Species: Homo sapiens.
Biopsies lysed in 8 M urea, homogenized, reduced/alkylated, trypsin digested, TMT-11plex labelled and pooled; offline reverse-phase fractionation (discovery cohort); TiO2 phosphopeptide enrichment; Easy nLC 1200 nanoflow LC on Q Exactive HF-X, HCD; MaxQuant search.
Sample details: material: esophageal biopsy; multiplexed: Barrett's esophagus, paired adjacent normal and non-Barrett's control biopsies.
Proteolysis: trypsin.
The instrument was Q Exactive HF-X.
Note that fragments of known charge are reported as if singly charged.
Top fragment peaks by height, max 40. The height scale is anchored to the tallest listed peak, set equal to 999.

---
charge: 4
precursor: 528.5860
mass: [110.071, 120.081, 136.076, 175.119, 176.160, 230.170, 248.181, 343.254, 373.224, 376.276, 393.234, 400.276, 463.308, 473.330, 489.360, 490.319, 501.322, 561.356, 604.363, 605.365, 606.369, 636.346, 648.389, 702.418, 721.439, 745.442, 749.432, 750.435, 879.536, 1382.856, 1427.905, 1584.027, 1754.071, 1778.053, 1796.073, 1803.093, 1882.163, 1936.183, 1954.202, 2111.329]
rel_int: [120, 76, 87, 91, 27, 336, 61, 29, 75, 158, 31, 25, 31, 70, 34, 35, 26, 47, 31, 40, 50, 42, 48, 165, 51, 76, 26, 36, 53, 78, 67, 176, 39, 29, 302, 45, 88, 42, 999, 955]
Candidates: {"[+229.1629]-YK[+229.1629]ELGEK[+229.1629]LSK[+229.1629]": "90%"}
Mods: a TMT 6/10/11-plex tag on the N-terminus, a TMT 6/10/11-plex tag on K2, a TMT 6/10/11-plex tag on K7 and a TMT 6/10/11-plex tag on K10 | Calculated monoisotopic mass: 2110.3173 Da | Intensity explained: 34% | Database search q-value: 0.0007 | Source protein: Protein disulfide-isomerase A3 (PDIA3, P30101) | Residues: 416-425 | Precursor neutral mass: 2110.315 Da | Order not fixed by the main ion series: K2-E3, L4-L8
Annotation: 2111.329 parent | 230.170 intact tag | 376.276 y1 | 136.076 imm Y | 879.536 b3 | 393.234 b1 | 463.308 y2